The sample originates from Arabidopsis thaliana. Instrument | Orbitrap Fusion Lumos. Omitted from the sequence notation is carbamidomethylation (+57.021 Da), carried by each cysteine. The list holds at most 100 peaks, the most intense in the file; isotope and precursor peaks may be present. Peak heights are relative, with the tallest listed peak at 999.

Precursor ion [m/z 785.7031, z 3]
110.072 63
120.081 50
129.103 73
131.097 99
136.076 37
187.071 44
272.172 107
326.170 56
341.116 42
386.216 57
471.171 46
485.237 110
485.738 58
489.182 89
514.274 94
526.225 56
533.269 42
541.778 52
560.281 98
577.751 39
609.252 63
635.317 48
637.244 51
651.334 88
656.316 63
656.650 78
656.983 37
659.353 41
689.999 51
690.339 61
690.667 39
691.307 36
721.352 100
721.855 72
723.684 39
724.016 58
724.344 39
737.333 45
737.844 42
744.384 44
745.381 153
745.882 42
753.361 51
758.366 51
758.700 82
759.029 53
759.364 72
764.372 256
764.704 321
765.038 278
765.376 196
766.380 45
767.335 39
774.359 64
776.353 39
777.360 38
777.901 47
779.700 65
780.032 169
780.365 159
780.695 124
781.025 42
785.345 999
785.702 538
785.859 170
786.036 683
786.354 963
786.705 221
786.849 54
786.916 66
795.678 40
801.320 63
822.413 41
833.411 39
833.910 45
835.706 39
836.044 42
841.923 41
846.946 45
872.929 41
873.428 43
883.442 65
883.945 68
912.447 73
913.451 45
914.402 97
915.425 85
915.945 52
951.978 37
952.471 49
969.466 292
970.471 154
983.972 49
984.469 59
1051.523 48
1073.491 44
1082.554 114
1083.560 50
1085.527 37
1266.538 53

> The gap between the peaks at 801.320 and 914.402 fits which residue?
The two peaks differ by 113.082; this matches leucine or isoleucine (L/I), residue mass 113.084.

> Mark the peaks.
272.172 (y2) | 386.216 (y3) | 514.274 (y4) | 651.334 (y5) | 326.170 (y5++) | 912.447 (y7) | 969.466 (y8) | 485.237 (y8++) | 1082.554 (y9) | 541.778 (y9++) | 721.352 (y13++) | 777.901 (y14++) | 841.923 (y15++) | 983.972 (y17++) | 689.999 (y18+++) | 723.684 (y19+++) | 187.071 (b2) | 526.225 (b5) | 801.320 (b7) | 914.402 (b8) | 533.269 (y9-NH3++) | 833.411 (y15-NH3++) | 951.978 (y17-CH4SO++) | 577.751 (b11-H2O++) | 764.372 (p-CH4SO+++) | 779.700 (p-H2O+++) | 780.032 (p-NH3+++) | 785.702 (p+++) | 110.072 (Imm-H) | 120.081 (Imm-F) | 485.738 (y8++ 13C) | 690.339 (y18+++ 13C) | 690.667 (y18+++ 13C2) | 721.855 (y13++ 13C) | 724.016 (y19+++ 13C) | 724.344 (y19+++ 13C2) | 764.704 (p-CH4SO+++ 13C) | 765.038 (p-CH4SO+++ 13C2) | 765.376 (p-CH4SO+++ 13C3) | 780.365 (p-NH3+++ 13C) | 780.695 (p-NH3+++ 13C2) | 781.025 (p-NH3+++ 13C3) | 786.036 (p+++ 13C) | 833.910 (y15-NH3++ 13C) | 913.451 (y7 13C) | 952.471 (y17-CH4SO++ 13C) | 970.471 (y8 13C) | 984.469 (y17++ 13C) | 1083.560 (y9 13C)

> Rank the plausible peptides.
DATTHM[Oxidation]QIGNSTLGFNHQNPR (confidence 0.99)